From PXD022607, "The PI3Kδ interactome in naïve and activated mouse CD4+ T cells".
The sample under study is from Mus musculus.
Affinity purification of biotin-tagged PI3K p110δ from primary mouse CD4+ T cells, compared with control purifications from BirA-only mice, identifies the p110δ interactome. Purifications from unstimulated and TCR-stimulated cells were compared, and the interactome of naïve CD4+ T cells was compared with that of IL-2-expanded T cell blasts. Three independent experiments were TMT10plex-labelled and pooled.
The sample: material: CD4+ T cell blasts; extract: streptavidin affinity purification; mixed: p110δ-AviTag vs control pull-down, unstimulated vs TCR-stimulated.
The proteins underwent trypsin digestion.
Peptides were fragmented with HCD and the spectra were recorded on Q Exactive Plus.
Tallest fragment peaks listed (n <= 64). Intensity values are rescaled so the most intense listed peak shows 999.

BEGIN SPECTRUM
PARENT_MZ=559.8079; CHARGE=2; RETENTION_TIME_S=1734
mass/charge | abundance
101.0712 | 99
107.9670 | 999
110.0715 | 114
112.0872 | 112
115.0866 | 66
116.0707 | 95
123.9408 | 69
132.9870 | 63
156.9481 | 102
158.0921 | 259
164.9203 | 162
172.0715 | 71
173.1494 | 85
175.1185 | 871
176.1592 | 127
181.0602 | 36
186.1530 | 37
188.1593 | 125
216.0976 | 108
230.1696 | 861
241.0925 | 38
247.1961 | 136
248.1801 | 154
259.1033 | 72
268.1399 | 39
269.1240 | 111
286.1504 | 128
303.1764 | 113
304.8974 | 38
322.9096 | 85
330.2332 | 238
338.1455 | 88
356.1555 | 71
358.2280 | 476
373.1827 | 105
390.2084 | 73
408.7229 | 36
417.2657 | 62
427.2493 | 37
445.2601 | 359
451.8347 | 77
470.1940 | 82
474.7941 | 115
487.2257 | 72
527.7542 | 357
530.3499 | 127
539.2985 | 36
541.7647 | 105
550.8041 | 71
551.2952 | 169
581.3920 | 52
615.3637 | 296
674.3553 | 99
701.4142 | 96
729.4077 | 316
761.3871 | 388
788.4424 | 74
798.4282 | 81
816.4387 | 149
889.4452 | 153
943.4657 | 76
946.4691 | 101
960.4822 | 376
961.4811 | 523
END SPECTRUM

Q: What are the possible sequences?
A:
1. [TMT6plex]-QSLGNSQR: almost certain

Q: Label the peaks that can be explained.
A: 101.0712 imm Q | 112.0872 imm R-NH3 | 158.0921 y1-NH3 | 172.0715 GN internal | 175.1185 y1 | 216.0976 SQ internal | 230.1696 intact tag | 241.0925 GNS-H2O internal | 259.1033 GNS internal | 286.1504 y2-NH3 | 303.1764 y2 | 330.2332 a1 | 358.2280 b1 | 373.1827 y3-NH3 | 390.2084 y3 | 417.2657 a2 | 427.2493 b2-H2O | 445.2601 b2 | 487.2257 y4-NH3 | 530.3499 a3 | 550.8041 precursor-H2O++ | 551.2952 precursor-NH3++ | 615.3637 b4 | 674.3553 y6 | 701.4142 a5 | 729.4077 b5 | 761.3871 y7 | 788.4424 a6 | 798.4282 b6-H2O | 816.4387 b6

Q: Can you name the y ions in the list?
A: y1, y2, y3, y6 and y7.

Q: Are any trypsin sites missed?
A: Zero.